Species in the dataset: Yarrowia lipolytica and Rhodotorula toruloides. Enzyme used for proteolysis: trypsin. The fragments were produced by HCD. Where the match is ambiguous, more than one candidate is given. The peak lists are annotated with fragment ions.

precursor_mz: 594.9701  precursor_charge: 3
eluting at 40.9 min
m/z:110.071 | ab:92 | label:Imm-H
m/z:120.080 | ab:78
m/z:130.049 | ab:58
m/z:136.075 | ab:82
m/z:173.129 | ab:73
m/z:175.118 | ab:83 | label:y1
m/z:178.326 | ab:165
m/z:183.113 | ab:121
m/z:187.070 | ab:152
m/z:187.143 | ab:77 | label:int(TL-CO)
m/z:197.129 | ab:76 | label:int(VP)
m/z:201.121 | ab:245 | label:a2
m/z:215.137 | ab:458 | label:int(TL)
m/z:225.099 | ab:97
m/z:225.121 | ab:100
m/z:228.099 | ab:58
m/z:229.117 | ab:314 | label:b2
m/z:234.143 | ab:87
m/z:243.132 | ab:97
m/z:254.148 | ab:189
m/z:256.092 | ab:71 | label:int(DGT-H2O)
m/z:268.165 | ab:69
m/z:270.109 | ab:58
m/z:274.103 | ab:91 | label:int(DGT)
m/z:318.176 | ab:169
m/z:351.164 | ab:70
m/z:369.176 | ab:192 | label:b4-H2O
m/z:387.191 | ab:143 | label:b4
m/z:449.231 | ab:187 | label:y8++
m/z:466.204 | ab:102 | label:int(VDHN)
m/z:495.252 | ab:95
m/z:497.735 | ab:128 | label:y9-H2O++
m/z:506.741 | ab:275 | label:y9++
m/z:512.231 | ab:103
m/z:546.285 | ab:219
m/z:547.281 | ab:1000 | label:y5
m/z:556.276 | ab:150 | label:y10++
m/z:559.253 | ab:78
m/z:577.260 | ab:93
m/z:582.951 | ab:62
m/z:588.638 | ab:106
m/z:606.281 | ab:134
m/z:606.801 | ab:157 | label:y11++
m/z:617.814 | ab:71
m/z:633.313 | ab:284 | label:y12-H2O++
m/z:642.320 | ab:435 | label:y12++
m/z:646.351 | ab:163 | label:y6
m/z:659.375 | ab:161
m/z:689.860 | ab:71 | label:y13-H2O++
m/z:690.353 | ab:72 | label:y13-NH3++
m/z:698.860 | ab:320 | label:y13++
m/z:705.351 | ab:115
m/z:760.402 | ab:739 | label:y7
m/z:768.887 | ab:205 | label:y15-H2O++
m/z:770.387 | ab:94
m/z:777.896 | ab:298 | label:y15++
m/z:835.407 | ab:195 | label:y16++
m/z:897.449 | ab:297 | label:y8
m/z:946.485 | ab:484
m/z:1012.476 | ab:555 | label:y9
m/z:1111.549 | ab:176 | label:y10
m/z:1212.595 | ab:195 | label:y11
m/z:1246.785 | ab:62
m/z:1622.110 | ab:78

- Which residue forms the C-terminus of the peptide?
  Arginine, R.

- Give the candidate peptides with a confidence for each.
  LDGTLATVDHNVPTSSR
Confidence: near certain

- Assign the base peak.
  The peak at m/z 547.281 is y5: the last 5 residues (PTSSR), charge 1+.

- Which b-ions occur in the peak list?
  b2 and b4.

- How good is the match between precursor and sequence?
  theoretical_mz=594.9709; error=-1.3 ppm.

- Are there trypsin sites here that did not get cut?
  None were missed.